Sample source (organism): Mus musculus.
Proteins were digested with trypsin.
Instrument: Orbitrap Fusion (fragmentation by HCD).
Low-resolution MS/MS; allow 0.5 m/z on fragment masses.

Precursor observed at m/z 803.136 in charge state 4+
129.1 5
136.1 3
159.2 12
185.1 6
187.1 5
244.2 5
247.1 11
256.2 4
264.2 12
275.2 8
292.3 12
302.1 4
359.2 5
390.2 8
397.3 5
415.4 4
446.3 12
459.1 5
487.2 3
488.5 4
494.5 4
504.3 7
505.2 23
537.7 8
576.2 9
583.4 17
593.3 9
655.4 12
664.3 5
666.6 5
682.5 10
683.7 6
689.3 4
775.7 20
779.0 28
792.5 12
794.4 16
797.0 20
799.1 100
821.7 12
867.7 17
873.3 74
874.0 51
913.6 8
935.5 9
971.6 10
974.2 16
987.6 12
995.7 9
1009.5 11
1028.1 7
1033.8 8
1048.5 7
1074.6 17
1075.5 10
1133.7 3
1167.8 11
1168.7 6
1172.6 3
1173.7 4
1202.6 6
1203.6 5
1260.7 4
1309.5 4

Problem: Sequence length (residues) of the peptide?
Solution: Length: 30 residues.

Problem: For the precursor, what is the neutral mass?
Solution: (m/z − 1.00728) × 4 = 3208.515 Da.

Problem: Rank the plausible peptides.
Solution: QYDDAPSVPRGPTPSPVNEQSSAFVHSSPR [very high]

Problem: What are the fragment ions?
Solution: Y immonium = 136.1 | a2 = 264.2 | b2-NH3 = 275.2 | b2 or y5^2 = 292.3 | y3 = 359.2 | b3-NH3 = 390.2 | y7^2 = 415.4 | y4 = 446.3 | y9^2 = 494.5 | b4-H2O = 504.3 | b4-NH3 = 505.2 | b5-NH3 = 576.2 | y5 = 583.4 | b5 = 593.3 | y12^2 = 666.6 | y6 = 682.5 | y22^3 = 779.0 | prec-H2O^4 = 799.1 | y15^2 = 821.7 | y25^3 = 873.3 | b17-H2O^2 = 874.0 | y17^2 = 913.6 | y27^3 = 935.5 | y9 = 987.6 | b19-H2O^2 = 995.7 | y10 = 1074.6 | y10 iso1 = 1075.5 | y22^2 = 1167.8 | y11 = 1202.6 | y11 iso1 = 1203.6 | y24^2 = 1260.7 | y25^2 = 1309.5

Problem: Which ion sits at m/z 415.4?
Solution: m/z 415.4: y7^2, the last 7 residues (FVHSSPR), charge 2+.

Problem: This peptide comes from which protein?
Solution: Junctional cadherin 5-associated protein (Jcad, Q5DTX6), residues 472 to 501.